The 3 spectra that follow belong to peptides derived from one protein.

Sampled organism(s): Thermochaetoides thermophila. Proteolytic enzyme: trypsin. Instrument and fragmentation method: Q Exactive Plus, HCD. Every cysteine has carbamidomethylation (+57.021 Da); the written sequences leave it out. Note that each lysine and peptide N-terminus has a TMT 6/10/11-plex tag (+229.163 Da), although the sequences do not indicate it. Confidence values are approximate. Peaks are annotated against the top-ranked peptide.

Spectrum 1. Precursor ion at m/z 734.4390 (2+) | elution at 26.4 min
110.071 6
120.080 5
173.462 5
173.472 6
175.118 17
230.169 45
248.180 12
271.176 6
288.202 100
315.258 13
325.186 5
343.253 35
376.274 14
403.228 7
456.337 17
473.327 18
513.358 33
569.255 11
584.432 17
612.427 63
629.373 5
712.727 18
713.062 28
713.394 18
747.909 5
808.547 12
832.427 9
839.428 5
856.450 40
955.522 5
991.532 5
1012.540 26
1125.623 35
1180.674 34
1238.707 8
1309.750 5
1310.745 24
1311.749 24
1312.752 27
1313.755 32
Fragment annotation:
175.118	y1
288.202	y2
403.228	y3
856.450	y7
955.522	y8
1012.540	y9
1125.623	y10
343.253	b1
456.337	b2
513.358	b3
612.427	b4
808.547	b6
1180.674	b9
271.176	y2-NH3
839.428	y7-NH3
315.258	a1
584.432	a4
325.186	internal PVQ
569.255	internal PVQED
230.169	intact tag
Assignment: LLGVPVQEDLR, probability 0.99

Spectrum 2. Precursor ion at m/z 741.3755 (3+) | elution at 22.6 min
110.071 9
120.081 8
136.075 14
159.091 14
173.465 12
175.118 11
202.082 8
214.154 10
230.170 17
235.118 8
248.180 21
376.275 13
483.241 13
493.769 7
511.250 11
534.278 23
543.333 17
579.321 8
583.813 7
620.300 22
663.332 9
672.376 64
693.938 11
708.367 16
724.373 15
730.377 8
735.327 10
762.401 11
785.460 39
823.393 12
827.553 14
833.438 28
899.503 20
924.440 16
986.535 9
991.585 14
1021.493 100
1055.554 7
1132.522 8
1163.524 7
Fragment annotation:
175.118	y1
579.321	y4
708.367	y5
823.393	y6
924.440	y7
1021.493	y8
511.250	y8²⁺
543.333	b3
672.376	b4
785.460	b5
899.503	b6
986.535	b7
1132.522	y9-NH3
1055.554	b8-H2O
202.082	internal NS
136.075	imm Y
230.170	intact tag
Assignment: LAEELNSSQPTDEQLYR, probability 0.99

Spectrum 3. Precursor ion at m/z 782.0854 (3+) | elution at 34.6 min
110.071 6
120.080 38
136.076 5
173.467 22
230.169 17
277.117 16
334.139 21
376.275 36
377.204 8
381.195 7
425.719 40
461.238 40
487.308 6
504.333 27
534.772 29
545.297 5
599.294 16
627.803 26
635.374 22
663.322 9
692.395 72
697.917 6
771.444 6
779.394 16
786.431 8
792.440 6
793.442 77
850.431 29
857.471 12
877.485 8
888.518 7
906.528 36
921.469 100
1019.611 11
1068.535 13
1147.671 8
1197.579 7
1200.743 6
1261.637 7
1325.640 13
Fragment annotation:
376.275	y1
504.333	y2
635.374	y3
692.395	y4
793.442	y5
906.528	y6
1019.611	y7
1147.671	y9
377.204	b1
545.297	b3
779.394	b5
850.431	b6
921.469	b7
1068.535	b8
1197.579	b9
1325.640	b11
487.308	y2-NH3
888.518	y6-H2O
786.431	b6-CH4SO
857.471	b7-CH4SO
1261.637	b11-CH4SO
277.117	internal FE
334.139	internal FEG
120.080	imm F
230.169	intact tag
Assignment: M[+15.9949]PASFAAFEGALLTGMQK, probability 0.99

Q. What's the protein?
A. Exocyst complex component SEC5 (CTHT_0033650, G0S5U5, Chaetomium thermophilum).

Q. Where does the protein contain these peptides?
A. LLGVPVQEDLR (98-108), LAEELNSSQPTDEQLYR (318-334), MPASFAAFEGALLTGMQK (681-698).

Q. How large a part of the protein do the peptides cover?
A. The peptides include 46 of the 1027 residues of the protein (4%).